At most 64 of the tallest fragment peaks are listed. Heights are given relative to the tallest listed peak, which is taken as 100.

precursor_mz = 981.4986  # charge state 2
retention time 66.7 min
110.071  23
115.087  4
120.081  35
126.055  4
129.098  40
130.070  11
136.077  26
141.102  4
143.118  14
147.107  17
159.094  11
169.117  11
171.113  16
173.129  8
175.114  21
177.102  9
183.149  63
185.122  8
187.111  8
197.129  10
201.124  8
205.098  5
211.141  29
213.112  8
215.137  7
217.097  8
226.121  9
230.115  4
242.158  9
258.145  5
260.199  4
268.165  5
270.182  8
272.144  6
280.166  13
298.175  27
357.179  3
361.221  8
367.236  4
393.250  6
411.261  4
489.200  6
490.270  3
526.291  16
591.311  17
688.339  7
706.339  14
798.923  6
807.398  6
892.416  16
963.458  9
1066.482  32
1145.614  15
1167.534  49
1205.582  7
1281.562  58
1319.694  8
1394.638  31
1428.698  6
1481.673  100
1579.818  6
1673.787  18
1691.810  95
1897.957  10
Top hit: GLVPISLDTSSWDTESVR, 0.99
Calculated mass: 1960.9742 Da
Error: +4.3 ppm
Share of listed intensity explained: 18%
Backbone bonds with an ion: 9 of 17
Measured neutral mass: 1960.983 Da
Fragment assignments: y3 +SVR 361.221; y5 +TE 591.311; y6 +D 706.339; y7 +W 892.416; y9 +SS 1066.482; y10 +T 1167.534; b2 +GL 171.113; b3 +V 270.182; b4 +P 367.236; a2 143.118; immonium W 159.094

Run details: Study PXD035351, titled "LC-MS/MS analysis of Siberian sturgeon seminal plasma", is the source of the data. The sample was taken from Acipenser baerii. Enzymatic digestion was performed using trypsin. Measured on Orbitrap Exploris 480.